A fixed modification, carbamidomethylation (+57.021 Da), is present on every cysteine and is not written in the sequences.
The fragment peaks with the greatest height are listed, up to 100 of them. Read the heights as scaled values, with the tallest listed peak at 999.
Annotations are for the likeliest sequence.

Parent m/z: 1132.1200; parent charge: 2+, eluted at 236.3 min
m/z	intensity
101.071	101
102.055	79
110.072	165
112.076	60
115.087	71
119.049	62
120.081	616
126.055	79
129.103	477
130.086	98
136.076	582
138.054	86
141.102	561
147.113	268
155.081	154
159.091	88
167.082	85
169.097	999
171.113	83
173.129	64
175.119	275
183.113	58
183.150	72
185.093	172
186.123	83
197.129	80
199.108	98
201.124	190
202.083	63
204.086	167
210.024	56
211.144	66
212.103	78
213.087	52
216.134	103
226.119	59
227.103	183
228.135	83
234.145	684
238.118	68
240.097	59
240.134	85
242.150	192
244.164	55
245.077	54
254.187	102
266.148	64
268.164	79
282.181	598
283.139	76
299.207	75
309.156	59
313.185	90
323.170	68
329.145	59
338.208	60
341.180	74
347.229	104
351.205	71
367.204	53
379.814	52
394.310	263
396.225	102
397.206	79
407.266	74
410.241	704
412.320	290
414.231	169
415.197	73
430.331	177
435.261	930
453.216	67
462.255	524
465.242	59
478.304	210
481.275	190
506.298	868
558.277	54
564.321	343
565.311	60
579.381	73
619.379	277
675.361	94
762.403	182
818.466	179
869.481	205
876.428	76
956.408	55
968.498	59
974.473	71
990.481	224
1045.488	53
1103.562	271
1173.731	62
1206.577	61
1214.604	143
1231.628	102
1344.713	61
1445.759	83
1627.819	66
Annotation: {"147.113": "y1 +K", "234.145": "y2 +S", "347.229": "y3 +I", "462.255": "y4 +D", "675.361": "y6 +NV", "762.403": "y7 +S", "990.481": "y9 +NN", "1103.562": "y10 +L", "1231.628": "y11 +Q", "1344.713": "y12 +L", "1445.759": "y13 +T", "338.208": "b3 +[Gln->pyro-Glu]-QLL", "435.261": "b4 +P", "506.298": "b5 +A", "619.379": "b6 +L", "129.103": "y1-H2O", "130.086": "y1-NH3", "216.134": "y2-H2O", "1214.604": "y11-NH3", "1627.819": "y15-NH3", "197.129": "a2", "407.266": "a4", "478.304": "a5", "282.181": "int(LPA)", "313.185": "int(ALQ)", "329.145": "int(NVD)", "410.241": "int(PALQ)", "414.231": "int(LQAT)", "481.275": "int(PALQA)", "101.071": "imm(Q)"}
Interpretation: [Gln->pyro-Glu]-QLLPALQATLQLNNSNVDISK, probability 0.99
Chemical formula: C99H167N27O33; Theoretical neutral mass: 2262.2220 Da; Explained intensity: 46%; Organism: Homo sapiens; Observed mass: 2262.225 Da

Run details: organism=Homo sapiens. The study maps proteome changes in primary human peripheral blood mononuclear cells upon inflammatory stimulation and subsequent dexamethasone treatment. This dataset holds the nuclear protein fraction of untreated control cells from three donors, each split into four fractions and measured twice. The sample: material: peripheral blood mononuclear cells; treatment: untreated control; extract: nuclear proteins; method: Q Exactive LC-MS/MS. The digesting enzyme was trypsin. Fragmentation method: HCD.